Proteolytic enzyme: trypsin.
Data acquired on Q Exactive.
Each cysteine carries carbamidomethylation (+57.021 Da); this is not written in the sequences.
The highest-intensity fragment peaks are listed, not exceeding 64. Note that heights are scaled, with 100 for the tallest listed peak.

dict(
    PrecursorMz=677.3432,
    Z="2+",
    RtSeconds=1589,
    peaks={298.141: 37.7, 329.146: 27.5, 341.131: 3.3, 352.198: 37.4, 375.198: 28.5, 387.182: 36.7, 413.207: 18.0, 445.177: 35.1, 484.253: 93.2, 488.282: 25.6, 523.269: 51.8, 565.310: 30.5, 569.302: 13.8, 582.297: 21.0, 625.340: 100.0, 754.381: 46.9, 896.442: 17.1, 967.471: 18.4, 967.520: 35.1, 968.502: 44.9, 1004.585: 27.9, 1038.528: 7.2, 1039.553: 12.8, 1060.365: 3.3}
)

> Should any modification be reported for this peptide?
Negative.

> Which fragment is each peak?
{"y3": 375.198, "y4": 488.282, "y5": 625.340, "y6": 754.381, "y7 2+": 413.207, "y8": 896.442, "y9 2+": 484.253, "y10": 1038.528, "y11 2+": 569.302, "b4": 387.182, "b3-H2O": 298.141}

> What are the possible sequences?
DTVAAAAEHLEAR [0.99]

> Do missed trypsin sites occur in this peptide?
Count: 0.

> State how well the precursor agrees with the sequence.
We calculate m/z 677.3415, so the error is +2.5 ppm.